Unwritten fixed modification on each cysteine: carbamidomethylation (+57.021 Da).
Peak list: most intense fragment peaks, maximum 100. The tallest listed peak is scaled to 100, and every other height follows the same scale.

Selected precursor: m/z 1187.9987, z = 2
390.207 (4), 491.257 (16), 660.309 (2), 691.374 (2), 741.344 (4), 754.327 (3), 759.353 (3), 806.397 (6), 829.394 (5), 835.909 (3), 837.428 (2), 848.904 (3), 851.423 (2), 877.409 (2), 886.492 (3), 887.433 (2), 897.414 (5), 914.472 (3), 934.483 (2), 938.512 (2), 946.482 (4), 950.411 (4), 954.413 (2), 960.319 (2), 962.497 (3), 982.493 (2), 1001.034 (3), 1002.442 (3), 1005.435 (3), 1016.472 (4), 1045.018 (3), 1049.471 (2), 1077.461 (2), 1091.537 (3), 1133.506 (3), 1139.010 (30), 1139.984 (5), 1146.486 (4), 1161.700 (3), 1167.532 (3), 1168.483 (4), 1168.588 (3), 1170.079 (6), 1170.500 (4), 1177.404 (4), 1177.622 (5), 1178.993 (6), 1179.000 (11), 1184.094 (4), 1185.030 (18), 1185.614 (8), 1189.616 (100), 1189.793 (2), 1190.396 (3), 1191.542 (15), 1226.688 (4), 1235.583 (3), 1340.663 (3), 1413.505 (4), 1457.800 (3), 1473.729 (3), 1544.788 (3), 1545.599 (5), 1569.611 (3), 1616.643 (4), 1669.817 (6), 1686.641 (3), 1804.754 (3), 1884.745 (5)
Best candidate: ITESEQAAGDS[Phospho]DEGVDSITTGGR
Probability: 0.85
Other possibilities: other [0.15]
Modifications: phosphorylation on S11
Precursor error: +0.8 ppm
Explained intensity: 25%
Order not shown by the fragments: I1-A7, G9-D10, S11-D12, G14-V15, S17-I18, T20-R23
Peaks accounted for:
390.207: y4
491.257: y5
691.374: y7
741.344: b7-H2O
759.353: b7
806.397: y8
962.497: y10
1002.442: b10
1091.537: y11
1139.010: parent-H3PO4^2
1178.993: parent-H2O^2
1413.505: b13
1545.599: y15
1569.611: b15
1616.643: y16
1884.745: b18

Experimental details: The origin of the sample is Arabidopsis thaliana. The study asks how the kinetochore protein KNL2 is degraded in Arabidopsis and tests the role of the APC/C ubiquitin ligase. Tagged KNL2 was affinity-purified from Arabidopsis suspension cells, and the co-purified proteins were identified by gel-based LC-MS/MS to find interaction partners, including ubiquitin-pathway proteins. Recorded for this sample: extract: IgG bead affinity purification, in-gel tryptic digest. Enzymatic digestion was performed using trypsin. The peptides were measured on maXis.